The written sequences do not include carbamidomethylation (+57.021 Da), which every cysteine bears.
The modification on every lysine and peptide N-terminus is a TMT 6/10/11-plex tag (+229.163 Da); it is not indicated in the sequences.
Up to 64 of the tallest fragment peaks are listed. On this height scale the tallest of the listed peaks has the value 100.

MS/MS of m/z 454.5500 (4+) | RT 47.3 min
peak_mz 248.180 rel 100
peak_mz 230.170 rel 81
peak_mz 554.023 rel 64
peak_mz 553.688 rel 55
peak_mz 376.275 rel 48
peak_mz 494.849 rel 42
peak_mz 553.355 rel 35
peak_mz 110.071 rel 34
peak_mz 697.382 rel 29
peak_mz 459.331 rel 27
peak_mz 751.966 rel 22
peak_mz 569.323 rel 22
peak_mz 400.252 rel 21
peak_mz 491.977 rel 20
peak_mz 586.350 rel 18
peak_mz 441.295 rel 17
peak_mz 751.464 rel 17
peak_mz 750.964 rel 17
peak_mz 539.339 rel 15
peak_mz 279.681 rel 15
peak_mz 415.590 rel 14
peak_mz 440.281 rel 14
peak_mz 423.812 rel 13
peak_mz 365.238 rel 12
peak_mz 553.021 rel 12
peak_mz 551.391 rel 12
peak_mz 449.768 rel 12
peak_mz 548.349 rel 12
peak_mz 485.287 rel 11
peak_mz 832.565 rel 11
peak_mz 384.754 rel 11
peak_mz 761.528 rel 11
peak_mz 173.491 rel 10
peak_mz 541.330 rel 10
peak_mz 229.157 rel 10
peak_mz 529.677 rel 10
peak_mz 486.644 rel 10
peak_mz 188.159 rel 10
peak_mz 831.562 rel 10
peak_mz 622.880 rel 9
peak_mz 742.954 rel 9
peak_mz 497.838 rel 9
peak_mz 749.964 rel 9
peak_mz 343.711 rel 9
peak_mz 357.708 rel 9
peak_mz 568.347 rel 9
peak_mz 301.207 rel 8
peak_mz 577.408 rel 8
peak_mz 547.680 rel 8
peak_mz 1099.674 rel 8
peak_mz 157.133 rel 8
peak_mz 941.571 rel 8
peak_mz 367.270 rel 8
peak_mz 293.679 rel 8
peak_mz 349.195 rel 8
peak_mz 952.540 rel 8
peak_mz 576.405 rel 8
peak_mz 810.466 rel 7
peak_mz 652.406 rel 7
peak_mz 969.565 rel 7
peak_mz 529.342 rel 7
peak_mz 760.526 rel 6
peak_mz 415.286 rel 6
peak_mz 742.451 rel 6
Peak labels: 376.275 -> y1; 367.270 -> y2²⁺; 423.812 -> y3²⁺; 459.331 -> y4²⁺; 494.849 -> y5²⁺; 551.391 -> y6²⁺; 301.207 -> b1; 229.157 -> b2²⁺; 586.350 -> b3; 293.679 -> b3²⁺; 357.708 -> b4²⁺; 449.768 -> b6²⁺; 969.565 -> b7; 485.287 -> b7²⁺; 440.281 -> b2-NH3; 569.323 -> b3-NH3; 697.382 -> b4-NH3; 349.195 -> b4-NH3²⁺; 810.466 -> b5-NH3; 952.540 -> b7-NH3; 941.571 -> a7; 230.170 -> whole tag
Putative peptide: AREQLAALKK
Reliability: near certain
PTMs: only the fixed ones
Elemental formula: C73[13C]12H150N19[15N]3O20
Theoretical neutral mass: 1814.1710 Da
Mass error: -0.1 ppm
Share of listed intensity explained: 37%
Neutral mass: 1814.171 Da

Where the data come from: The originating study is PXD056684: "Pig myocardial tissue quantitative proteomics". This sample is of Sus scrofa domesticus origin. Sample conditions: strain: Large White; material: myocardial tissue. For digestion, trypsin was used. Tandem mass spectra were obtained on Orbitrap Fusion by means of HCD fragmentation.